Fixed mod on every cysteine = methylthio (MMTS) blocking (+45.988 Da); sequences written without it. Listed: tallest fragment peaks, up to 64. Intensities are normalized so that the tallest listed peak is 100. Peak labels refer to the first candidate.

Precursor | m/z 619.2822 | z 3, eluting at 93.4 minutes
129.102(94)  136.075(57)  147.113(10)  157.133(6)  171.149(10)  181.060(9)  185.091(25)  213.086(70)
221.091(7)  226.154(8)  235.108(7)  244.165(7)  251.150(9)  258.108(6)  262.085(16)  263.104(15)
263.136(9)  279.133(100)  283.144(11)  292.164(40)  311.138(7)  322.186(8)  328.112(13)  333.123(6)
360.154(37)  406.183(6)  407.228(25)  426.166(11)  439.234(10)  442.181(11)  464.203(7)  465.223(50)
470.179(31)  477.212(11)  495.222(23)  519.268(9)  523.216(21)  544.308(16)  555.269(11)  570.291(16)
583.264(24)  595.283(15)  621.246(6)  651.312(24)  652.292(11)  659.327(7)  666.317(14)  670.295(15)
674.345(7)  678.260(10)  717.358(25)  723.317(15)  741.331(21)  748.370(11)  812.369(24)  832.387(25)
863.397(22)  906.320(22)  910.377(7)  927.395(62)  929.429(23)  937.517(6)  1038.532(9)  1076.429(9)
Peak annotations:
| m/z | ion |
|---|---|
| 279.13 | y2 +PY |
| 407.23 | y3 +K |
| 570.29 | y4 +Y |
| 717.36 | y5 +F |
| 832.39 | y6 +D |
| 929.43 | y7 +P |
| 465.22 | y7++ |
| 262.09 | b2 +NM(+15.99) |
| 333.12 | b3 +A |
| 470.18 | b4 +H |
| 583.26 | b5 +L |
| 670.30 | b6 +S |
| 741.33 | b7 +A |
| 812.37 | b8 +A |
| 927.40 | b9 +D |
| 464.20 | b9++ |
| 406.18 | b4-CH4SO |
| 519.27 | b5-CH4SO |
| 723.32 | b7-H2O |
| 748.37 | b8-CH4SO |
| 863.40 | b9-CH4SO |
| 910.38 | b9-NH3 |
| 555.27 | a5 |
| 185.09 | int DP-CO |
| 213.09 | int DP |
| 226.15 | int KP |
| 235.11 | int DF-CO |
| 251.15 | int HL |
| 258.11 | int AAD |
| 263.10 | int DF |
| 283.14 | int FY-CO |
| 292.16 | int YK |
| 311.14 | int FY |
| 322.19 | int AHL |
| 328.11 | int DPD |
| 360.15 | int PDF |
| 426.17 | int DFY |
| 439.23 | int FYK |
| 523.22 | int PDFY |
| 651.31 | int PDFYK |
| 136.08 | Imm-Y |
Proposed sequence: NM(+15.99)AHLSAADPDFYKPY 99%
Modifications: oxidation on M2
Chemical formula: C84H118N20O26S
Calculated monoisotopic mass: 1854.8247 Da
Precursor error: +0.0 ppm
Intensity explained: 74%
From protein: Pleiotropic ABC efflux transporter of multiple drugs (PDR5, P33302)
Residues: 110-125
Species: Saccharomyces cerevisiae
Cleavage: one end was not made by the enzyme

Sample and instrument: Source organism: Saccharomyces cerevisiae. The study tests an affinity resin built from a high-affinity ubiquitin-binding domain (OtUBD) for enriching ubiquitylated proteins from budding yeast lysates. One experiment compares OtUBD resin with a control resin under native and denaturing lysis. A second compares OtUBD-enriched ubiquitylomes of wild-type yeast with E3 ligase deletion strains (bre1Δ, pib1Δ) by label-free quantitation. Sample conditions: material: whole cell lysate, affinity pulldown eluate; medium: YPD; time: mid-exponential phase. The digesting enzyme was trypsin. What were the spectra measured on? Q Exactive.